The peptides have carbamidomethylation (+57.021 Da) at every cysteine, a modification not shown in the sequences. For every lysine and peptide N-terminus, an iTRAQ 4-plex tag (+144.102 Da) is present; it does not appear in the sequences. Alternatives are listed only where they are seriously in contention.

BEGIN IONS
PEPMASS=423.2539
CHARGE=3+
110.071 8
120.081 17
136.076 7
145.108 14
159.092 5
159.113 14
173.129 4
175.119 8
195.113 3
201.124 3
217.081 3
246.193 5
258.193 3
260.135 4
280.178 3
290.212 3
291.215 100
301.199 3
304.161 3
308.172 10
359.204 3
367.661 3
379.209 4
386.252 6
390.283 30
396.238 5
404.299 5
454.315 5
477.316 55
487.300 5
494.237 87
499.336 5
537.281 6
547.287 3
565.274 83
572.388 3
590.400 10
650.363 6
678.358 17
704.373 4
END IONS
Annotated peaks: 136.076 -> immonium Y, 145.108 -> tag ion, 173.129 -> internal-LS-CO, 201.124 -> internal-LS, 280.178 -> a1, 291.215 -> y1, 308.172 -> b1, 379.209 -> b2, 390.283 -> y2, 477.316 -> y3, 494.237 -> b3, 537.281 -> a4, 565.274 -> b4, 572.388 -> y4-H2O, 590.400 -> y4, 650.363 -> a5, 678.358 -> b5
Assignment: YADALLSVK, 99%
PTMs: only the fixed ones
Intensity explained: 78%
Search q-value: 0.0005
Protein match: Ras GTPase-activating-like protein IQGAP2 (Iqgap2, Q3UQ44)
Position in protein: 412-420

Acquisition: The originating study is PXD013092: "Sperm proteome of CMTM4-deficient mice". The sample was obtained from Mus musculus. Experimental condition: material: sperm; itraq mix: Cmtm4 knockout and wild type. The proteins underwent trypsin digestion. The experiment used Q Exactive as its mass spectrometer.